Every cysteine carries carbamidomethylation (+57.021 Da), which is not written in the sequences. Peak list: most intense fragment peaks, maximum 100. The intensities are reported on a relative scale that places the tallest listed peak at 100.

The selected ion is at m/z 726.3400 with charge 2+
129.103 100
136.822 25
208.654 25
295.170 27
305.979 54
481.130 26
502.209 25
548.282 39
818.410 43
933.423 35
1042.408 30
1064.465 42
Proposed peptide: KMQMDGNVSGTQR (confidence 0.90)
PTMs: none
Calculated mass: 1450.6657 Da
Mass error: -0.2 ppm
Share of listed intensity explained: 39%
Protein: Liprin-alpha-1 (PPFIA1, Q13136)
Residues: 1179-1191
Organism: Homo sapiens
Interpreted peaks:
- 502.21: b4-NH3+
- 548.28: y5+
- 818.41: y8+
- 933.42: y9+
- 1064.47: y10+

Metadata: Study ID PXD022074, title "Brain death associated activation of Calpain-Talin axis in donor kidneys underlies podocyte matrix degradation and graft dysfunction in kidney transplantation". Sample: Homo sapiens. The sample: run type: fraction series; material: kidney cortex biopsy, pooled; fraction: gel slice 06. Digestion of the proteins employed trypsin. Acquisition was done on Q Exactive HF.